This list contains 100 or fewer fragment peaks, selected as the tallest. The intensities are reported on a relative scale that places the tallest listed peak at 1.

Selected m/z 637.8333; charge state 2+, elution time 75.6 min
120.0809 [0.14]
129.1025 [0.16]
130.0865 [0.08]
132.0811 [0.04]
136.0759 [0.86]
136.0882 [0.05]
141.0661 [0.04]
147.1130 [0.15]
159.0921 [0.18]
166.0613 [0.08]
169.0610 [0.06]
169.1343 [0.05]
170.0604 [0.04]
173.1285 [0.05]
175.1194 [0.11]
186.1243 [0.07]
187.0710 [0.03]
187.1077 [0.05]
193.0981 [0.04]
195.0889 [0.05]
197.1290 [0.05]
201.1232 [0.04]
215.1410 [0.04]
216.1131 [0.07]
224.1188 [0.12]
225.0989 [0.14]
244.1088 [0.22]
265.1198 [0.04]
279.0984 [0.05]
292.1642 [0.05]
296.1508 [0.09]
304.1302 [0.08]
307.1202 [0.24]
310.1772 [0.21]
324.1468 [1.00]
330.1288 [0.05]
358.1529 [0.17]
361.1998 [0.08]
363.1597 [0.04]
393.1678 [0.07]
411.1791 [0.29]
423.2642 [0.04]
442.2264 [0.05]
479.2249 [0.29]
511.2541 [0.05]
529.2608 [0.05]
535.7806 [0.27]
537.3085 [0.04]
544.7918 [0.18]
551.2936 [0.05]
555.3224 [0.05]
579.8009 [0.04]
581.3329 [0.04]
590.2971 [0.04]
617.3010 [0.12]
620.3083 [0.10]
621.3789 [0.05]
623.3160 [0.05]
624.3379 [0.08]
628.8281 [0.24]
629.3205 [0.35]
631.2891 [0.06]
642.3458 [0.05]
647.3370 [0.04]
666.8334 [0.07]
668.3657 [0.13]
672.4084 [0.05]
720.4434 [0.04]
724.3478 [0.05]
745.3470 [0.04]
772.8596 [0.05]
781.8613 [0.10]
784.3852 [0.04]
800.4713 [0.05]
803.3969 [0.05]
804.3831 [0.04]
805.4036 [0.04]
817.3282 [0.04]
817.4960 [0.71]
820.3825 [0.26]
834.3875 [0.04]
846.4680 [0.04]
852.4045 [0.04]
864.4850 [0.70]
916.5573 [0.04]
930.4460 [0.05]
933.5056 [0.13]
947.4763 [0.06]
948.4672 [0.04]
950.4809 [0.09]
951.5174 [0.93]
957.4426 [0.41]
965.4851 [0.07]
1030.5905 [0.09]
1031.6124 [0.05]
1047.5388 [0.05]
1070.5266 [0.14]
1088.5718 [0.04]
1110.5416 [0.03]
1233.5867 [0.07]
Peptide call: WHSPVSGTIYK (0.99)
PTMs: none
Molecular formula: C60H87N15O16
Monoisotopic mass: 1273.6455 Da
Error: +5.1 ppm
Share of listed intensity explained: 54%
Bonds covered: 8 of 10
Precursor neutral mass: 1273.652 Da
Order not shown by the fragments: P4-V5, G7-T8
Peaks accounted for: 147.1130 y(1)+ | 310.1772 y(2)+ | 423.2642 y(3)+ | 581.3329 y(5)+ | 668.3657 y(6)+ | 864.4850 y(8)+ | 951.5174 y(9)+ | 1088.5718 y(10)+ | 544.7918 y(10)++ | 324.1468 b(2)+ | 411.1791 b(3)+ | 852.4045 b(8)+ | 965.4851 b(9)+ | 129.1025 y(1)-H2O+ | 130.0865 y(1)-NH3+ | 292.1642 y(2)-H2O+ | 846.4680 y(8)-H2O+ | 933.5056 y(9)-H2O+ | 535.7806 y(10)-H2O++ | 393.1678 b(3)-H2O+ | 834.3875 b(8)-H2O+ | 947.4763 b(9)-H2O+ | 1110.5416 b(10)-H2O+ | 296.1508 a(2)+ | 628.8281 precursor-H2O++ | 629.3205 precursor-NH3++ | 169.1343 internal-PV-CO | 187.1077 internal-VS | 197.1290 internal-PV | 215.1410 internal-TI | 225.0989 internal-HS | 136.0759 immonium Y | 159.0921 immonium W

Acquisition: Digested with trypsin. Spectra from Orbitrap Fusion Lumos.